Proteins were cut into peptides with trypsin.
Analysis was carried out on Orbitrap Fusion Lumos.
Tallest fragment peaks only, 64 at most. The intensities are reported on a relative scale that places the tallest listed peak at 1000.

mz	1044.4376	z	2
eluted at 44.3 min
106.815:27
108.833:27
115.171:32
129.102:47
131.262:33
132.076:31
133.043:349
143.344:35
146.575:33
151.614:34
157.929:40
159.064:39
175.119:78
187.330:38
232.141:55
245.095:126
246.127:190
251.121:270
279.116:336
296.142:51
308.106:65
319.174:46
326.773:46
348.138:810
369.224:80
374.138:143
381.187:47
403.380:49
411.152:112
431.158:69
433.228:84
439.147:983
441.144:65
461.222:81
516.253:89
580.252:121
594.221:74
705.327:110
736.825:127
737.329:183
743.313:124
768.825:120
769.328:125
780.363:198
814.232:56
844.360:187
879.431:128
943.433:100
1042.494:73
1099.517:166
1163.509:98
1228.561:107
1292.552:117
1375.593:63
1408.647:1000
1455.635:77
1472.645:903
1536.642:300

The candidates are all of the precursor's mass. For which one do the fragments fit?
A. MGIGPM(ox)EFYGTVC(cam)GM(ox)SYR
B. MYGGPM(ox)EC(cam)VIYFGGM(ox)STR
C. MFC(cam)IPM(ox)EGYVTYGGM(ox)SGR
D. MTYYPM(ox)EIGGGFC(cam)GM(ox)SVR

C, i.e. MFC(cam)IPM(ox)EGYVTYGGM(ox)SGR. Totals of matched b and y ions: 2 for A, 1 for B, 13 for C and 1 for D.

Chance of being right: 0.99
Explained peaks: 175.119 (y1) | 232.141 (y2) | 319.174 (y3) | 580.252 (y6) | 743.313 (y7) | 844.360 (y8) | 943.433 (y9) | 1163.509 (y11) | 1292.552 (y12) | 1536.642 (y14) | 768.825 (y14^2) | 279.116 (b2) | 439.147 (b3) | 516.253 (y6-CH4SO) | 780.363 (y8-CH4SO) | 879.431 (y9-CH4SO) | 1042.494 (y10-CH4SO) | 1099.517 (y11-CH4SO) | 1228.561 (y12-CH4SO) | 1375.593 (y13-CH4SO) | 1472.645 (y14-CH4SO) | 736.825 (y14-CH4SO^2) | 251.121 (a2) | 411.152 (a3) | 374.138 (internal-PM(ox)E) | 431.158 (internal-PM(ox)EG) | 594.221 (internal-PM(ox)EGY) | 133.043 (immonium C(cam)) | 737.329 (y14-CH4SO^2 iso1) | 769.328 (y14^2 iso1)